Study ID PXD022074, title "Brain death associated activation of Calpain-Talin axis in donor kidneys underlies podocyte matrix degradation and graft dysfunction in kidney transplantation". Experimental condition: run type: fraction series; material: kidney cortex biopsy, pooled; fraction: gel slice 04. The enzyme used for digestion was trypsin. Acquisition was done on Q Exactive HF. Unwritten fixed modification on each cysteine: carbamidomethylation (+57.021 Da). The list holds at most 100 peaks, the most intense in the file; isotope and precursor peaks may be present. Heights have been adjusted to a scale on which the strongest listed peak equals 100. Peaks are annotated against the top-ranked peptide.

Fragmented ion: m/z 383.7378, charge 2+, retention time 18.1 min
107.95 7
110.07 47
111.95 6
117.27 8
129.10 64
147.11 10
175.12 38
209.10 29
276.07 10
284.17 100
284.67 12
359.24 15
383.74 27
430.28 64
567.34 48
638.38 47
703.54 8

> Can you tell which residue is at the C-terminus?
R, that is, arginine.

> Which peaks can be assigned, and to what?
  175.12 y1 +R
  359.24 y3 +AI
  430.28 y4 +A
  567.34 y5 +H
  284.17 y5++
  638.38 y6 +A
  383.74 p++
  209.10 int AH
  110.07 H immonium
  284.67 y5++ isotope

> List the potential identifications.
KAHAAIR (confident)

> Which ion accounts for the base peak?
m/z: 284.17 | Ion: y5++ | Description: the last 5 residues (HAAIR), charge 2+

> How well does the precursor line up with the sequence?
We calculate m/z 383.7378, so the error is +0.1 ppm.